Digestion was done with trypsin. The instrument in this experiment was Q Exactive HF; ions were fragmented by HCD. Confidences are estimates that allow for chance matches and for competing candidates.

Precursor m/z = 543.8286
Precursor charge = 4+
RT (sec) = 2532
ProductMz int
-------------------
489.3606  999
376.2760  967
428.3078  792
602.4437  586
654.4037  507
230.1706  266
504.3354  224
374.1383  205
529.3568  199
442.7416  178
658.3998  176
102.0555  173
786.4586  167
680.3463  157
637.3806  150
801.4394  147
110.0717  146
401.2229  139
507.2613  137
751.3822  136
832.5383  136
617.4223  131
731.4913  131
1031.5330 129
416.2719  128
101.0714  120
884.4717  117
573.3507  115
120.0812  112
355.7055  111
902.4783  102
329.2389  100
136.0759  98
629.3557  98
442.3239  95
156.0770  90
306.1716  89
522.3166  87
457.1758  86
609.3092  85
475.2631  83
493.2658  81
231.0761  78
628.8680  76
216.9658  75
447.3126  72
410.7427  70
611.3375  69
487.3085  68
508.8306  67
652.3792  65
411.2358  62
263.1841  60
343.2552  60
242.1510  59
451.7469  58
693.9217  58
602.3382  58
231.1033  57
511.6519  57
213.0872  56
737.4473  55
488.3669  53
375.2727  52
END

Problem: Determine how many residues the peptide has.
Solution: Peptide length = 13 residues.

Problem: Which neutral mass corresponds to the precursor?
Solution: 2171.285 Da, which is the difference m/z − 1.00728 multiplied by 4.

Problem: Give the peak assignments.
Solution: 376.2760: y1 +K(tmt) | 447.3126: y2 +A | 508.8306: y5++ +K(tmt)DP | 573.3507: y6++ +E | 637.3806: y7++ +Q | 693.9217: y8++ +L | 416.2719: b2 +(tmt)-SV | 529.3568: b3 +L | 658.3998: b4 +E | 786.4586: b5 +Q | 628.8680: y7-NH3++ | 602.3382: internal-EK(tmt)D | 101.0714: Imm-Q | 102.0555: Imm-E | 230.1706: cleaved tag

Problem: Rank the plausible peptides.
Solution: (tmt)-SVLEQLQEK(tmt)DPAK(tmt)
Conf.: firm
Next best: none